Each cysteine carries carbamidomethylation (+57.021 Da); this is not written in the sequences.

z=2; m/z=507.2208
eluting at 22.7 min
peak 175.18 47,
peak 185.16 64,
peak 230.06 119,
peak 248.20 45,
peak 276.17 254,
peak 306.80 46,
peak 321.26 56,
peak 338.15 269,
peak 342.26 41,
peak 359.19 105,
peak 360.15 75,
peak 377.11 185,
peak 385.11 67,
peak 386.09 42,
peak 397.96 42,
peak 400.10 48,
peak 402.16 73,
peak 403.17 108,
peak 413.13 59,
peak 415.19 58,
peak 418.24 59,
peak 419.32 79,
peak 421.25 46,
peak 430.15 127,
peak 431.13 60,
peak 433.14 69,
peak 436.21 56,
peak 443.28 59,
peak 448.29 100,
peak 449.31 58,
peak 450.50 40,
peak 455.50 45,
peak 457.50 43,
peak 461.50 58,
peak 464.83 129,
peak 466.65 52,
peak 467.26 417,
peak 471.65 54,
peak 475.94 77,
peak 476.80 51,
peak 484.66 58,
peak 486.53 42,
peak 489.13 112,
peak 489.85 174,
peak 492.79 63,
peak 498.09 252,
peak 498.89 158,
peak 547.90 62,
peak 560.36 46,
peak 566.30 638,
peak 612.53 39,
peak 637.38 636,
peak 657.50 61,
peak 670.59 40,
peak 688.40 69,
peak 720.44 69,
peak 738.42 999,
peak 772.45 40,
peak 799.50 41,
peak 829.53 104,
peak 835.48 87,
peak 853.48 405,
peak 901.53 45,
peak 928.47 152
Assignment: CDTAVEYR
Reliability: 99%
PTMs: only the fixed ones | Theoretical neutral mass: 1012.4284 Da | Matched intensity: 60% | Bond coverage: 7 of 7 | Precursor neutral mass: 1012.427 Da | Order taken from the database: none
Assigned peaks:
175.18  y1
248.20  a2
276.17  b2
321.26  y2-NH3
338.15  y2
359.19  b3-H2O
377.11  b3
430.15  b4-H2O
448.29  b4
467.26  y3
498.09  prec-H2O²⁺
566.30  y4
637.38  y5
720.44  y6-H2O
738.42  y6
835.48  y7-H2O
853.48  y7

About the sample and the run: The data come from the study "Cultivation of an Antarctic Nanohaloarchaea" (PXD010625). Sample conditions: run type: fraction series; organism: Candidatus Nanohaloarchaeum antarcticus with Halorubrum lacusprofundi (enrichment co-culture); material: cells (whole cell protein extract); extract: SDS-PAGE gel slice, in-gel trypsin digest; fraction: gel slice 175-315 kDa. Proteolysis: trypsin. Which instrument? Orbitrap Fusion Lumos. The fragment scans are low resolution (about ±0.5 m/z).